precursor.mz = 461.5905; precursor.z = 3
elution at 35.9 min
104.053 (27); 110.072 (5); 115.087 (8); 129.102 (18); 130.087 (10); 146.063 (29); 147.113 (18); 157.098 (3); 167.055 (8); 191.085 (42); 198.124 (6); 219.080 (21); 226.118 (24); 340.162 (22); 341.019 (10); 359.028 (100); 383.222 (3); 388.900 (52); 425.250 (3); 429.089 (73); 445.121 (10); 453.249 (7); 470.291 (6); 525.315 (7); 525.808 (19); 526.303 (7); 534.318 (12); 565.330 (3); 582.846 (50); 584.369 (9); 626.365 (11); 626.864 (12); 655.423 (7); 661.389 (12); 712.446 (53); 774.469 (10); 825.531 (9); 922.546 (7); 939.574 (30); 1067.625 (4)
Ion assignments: y1 +K (147.11), y6 (655.42), y7 +G (712.45), y8 +I (825.53), y9 +N (939.57), y9(2+) (470.29), y10 +Q (1067.63), y10(2+) (534.32), y11(2+) +P (582.85), y11(3+) (388.90), y12(2+) +S (626.37), b2 +MS (219.08), y1-H2O (129.10), y1-NH3 (130.09), y9-NH3 (922.55), y10-NH3(2+) (525.81), a2 (191.09), int. PQ-CO (198.12), int. PQ (226.12), int. PQN (340.16), int. PQNI (453.25), Imm-M (104.05), y12(2+) M+1 (626.86)
Assignment: MSPQNIGAARPIK
Estimated probability: 99%
Not ruled out: -
Mods: none | Formula: C59H103N19O17S | Precursor mass error: -0.2 ppm | Explained intensity: 61% | Bond coverage: 8 of 12 | Protein match: AT-rich interactive domain-containing protein 5B (ARID5B, Q14865) | Residues: 1001-1013 | Species: Homo sapiens | Measured neutral mass: 1381.750 Da | Order not shown by the fragments: A8-I12

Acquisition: The sample under study is from Homo sapiens. The sample: strain: U2OS; extract: His10-SUMO-2 conjugate purification (denaturing). The protease used was trypsin. Fragmentation method: HCD.